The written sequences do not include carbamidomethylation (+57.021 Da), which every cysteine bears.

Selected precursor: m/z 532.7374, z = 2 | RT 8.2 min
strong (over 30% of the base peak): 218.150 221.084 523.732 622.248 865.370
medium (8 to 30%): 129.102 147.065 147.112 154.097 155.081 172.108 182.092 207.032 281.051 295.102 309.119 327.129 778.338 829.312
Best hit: QASGVCEDAK
Certainty: confident
Lower-ranked matches: none
Modified residues: only the fixed ones | Molecular formula: C41H69N13O18S | Precursor error: -0.2 ppm | Intensity explained: 54% | Backbone bonds with an ion: 5 of 9
Fragment annotation: {"y1 +K": 147.112, "y2 +A": 218.150, "y5 +CED": 622.248, "y7 +GV": 778.338, "y8 +S": 865.370, "y1-18": 129.102, "b2-18": 182.092, "b4-17": 327.129, "b8-18": 829.312, "a2": 172.108, "p-18^2": 523.732}

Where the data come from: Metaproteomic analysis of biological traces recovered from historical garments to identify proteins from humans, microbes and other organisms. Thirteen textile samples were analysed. Enzymatic digestion was performed using trypsin. MS instrument: Orbitrap Astral.